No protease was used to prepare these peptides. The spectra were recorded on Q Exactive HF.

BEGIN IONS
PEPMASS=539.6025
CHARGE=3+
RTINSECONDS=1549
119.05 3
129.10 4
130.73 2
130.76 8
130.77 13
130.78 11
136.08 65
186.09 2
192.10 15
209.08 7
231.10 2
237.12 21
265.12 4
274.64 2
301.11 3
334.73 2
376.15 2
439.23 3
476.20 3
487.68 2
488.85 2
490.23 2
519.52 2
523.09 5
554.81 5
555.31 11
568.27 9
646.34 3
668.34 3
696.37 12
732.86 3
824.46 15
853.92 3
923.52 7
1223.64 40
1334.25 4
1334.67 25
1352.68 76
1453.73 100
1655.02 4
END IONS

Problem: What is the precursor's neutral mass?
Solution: 1615.786 Da; that is (m/z − 1.00728) times 3.

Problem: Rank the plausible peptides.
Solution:
#1 YTEDGQVKKETRY, probability 99%

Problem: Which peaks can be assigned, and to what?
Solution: 439.23 = y3 +TRY | 568.27 = y4 +E | 696.37 = y5 +K | 824.46 = y6 +K | 923.52 = y7 +V | 554.81 = y9^2 +GQ | 1223.64 = y10 +D | 1352.68 = y11 +E | 1453.73 = y12 +T | 265.12 = b2 +YT | 1334.67 = y11-H2O | 376.15 = b3-H2O | 237.12 = a2 | 186.09 = int. GQ | 231.10 = int. TE | 301.11 = int. DGQ | 136.08 = imm. Y

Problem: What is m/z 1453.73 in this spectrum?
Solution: The ion observed at m/z 1453.73 is y12. It represents the last 12 residues (TEDGQVKKETRY), charge 1+.

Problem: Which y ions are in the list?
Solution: y3, y4, y5, y6, y7, y9, y10, y11 and y12.

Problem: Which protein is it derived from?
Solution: Transmembrane protein 43 (TMEM43, Q9BTV4), residues 133 to 145.